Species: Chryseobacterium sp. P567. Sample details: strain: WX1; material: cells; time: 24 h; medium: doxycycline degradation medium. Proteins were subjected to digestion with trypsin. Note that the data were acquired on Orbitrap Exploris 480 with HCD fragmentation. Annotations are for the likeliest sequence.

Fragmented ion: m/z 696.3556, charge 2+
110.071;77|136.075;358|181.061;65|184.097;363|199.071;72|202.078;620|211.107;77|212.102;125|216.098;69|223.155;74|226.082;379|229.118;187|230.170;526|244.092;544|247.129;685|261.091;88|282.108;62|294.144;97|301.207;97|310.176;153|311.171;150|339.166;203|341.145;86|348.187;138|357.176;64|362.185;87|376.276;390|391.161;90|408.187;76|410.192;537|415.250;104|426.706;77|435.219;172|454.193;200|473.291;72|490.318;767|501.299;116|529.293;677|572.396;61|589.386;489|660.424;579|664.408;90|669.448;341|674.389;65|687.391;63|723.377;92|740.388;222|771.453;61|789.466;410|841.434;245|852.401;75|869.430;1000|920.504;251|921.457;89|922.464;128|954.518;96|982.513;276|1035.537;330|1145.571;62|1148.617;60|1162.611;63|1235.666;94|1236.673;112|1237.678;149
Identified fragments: y1 (376.276), y2 (490.318), y3 (589.386), y4 (660.424), y5 (789.466), y6 (920.504), y7 (1035.537), y8 (1148.617), b2 (244.092), b3 (357.176), y2-NH3 (473.291), y5-H2O (771.453), b2-H2O (226.082), b3-H2O (339.166), b4-H2O (454.193), a2 (216.098), tag ion (230.170)
Ranked matches:
- ENLDMEAVNK(+229.16) [very strong]
PTMs: a TMT 6/10/11-plex tag on K10
Theoretical neutral mass: 1390.6965 Da
Precursor error: +0.1 ppm
Explained intensity: 38%
Protein: Insulinase family protein (EU348_11810, A0A411DN86)
Location: 931-940
Residues whose order the peaks leave open: E1-N2